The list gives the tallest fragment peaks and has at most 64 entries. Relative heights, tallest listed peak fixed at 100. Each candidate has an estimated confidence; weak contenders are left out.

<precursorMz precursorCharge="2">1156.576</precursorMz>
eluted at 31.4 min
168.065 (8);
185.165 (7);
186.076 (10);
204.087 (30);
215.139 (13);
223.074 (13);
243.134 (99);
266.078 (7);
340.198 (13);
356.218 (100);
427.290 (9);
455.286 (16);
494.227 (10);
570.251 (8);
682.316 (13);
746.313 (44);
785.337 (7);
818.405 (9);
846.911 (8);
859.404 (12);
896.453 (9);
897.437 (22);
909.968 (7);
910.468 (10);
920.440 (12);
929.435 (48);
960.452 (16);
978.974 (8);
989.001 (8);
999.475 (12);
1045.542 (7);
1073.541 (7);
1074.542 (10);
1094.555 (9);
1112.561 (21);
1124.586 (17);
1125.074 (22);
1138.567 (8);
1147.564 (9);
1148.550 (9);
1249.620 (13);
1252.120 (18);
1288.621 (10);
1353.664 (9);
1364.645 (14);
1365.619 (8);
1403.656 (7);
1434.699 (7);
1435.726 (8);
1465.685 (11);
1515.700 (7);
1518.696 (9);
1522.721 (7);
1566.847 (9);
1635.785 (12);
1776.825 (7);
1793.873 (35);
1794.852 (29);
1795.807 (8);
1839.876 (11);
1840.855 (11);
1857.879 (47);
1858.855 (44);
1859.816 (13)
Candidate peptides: {"IEIVPNKDDNTLTIHDTGIGM[+15.9949]": "99%"}
PTMs: oxidation on M21 | Chemical formula: C98H162N26O36S | Neutral mass: 2311.137 Da | Specificity: one end was not made by the enzyme | Residues whose order the peaks leave open: I1-E2, P5-K7, H15-D16, T17-G18, G20-M21
Fragment annotation:
  223.074 y2
  494.227 y5
  746.313 y7
  859.404 y8
  960.452 y9
  1073.541 y10
  1288.621 y12
  1403.656 y13
  1518.696 y14
  1857.879 y17
  929.435 y17^2+
  978.974 y18^2+
  243.134 b2
  356.218 b3
  455.286 b4
  1138.567 b10
  1566.847 b14
  909.968 b16^2+
  989.001 b18^2+
  1045.542 b19^2+
  682.316 y7-CH4SO
  896.453 y9-CH4SO
  1793.873 y17-CH4SO
  1839.876 y17-H2O
  1840.855 y17-NH3
  897.437 y17-CH4SO^2+
  920.440 y17-H2O^2+
  1435.726 b13-H2O
  215.139 a2
  427.290 a4
  1147.564 parent-H2O^2+
  340.198 internal-PNK
  570.251 internal-PNKDD
  910.468 b16^2+ M+1

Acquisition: Sampled organism(s): Pocillopora acuta. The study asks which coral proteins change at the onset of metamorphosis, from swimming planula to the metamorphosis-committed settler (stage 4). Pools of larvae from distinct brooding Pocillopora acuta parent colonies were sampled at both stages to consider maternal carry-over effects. Digested with trypsin. Fragmentation was carried out by HCD, with Q Exactive HF as the instrument.